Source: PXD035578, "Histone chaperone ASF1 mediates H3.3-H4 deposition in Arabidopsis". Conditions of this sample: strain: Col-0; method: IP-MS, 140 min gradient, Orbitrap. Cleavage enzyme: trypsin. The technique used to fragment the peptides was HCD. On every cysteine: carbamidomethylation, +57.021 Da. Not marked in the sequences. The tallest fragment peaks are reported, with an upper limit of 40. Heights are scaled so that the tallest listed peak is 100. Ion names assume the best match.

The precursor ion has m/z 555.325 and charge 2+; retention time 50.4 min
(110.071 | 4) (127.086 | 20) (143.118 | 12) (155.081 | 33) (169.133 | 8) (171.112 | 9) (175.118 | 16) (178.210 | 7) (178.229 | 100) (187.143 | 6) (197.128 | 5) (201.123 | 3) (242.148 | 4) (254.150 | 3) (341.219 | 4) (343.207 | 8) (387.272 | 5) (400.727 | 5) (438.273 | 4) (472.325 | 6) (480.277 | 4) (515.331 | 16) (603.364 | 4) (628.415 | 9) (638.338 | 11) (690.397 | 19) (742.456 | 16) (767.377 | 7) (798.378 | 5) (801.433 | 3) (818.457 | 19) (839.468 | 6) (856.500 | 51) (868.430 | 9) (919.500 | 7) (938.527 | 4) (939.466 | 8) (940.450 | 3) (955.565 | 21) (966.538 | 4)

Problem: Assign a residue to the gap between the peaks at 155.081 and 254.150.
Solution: The interval measures 99.069 and matches valine (V), residue mass 99.068.

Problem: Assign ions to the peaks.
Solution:
y7 856.500
b2 155.081
y8 955.565
a2 127.086
b8-H2O 818.457
y1 175.118
y4 515.331
y6 742.456
y5 628.415
internal PV-CO 169.133
y7-NH3 839.468
y3 387.272
internal PV 197.128
internal IQ 242.148
internal QIV 341.219
b3 254.150

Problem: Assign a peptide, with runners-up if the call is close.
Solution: GPVNNIQIVR
Match confidence: 99%

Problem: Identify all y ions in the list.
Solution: y1, y3, y4, y5, y6, y7 and y8.

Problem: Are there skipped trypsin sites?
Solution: None.

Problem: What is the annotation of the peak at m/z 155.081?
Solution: m/z 155.081 is assigned as b2, that is, the first 2 residues (GP), charge 1+.

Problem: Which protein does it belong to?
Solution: Protein ROOT INITIATION DEFECTIVE 3 (RID3, Q9M3B4), residues 310 to 319; it is shared, with other genes numbering 4.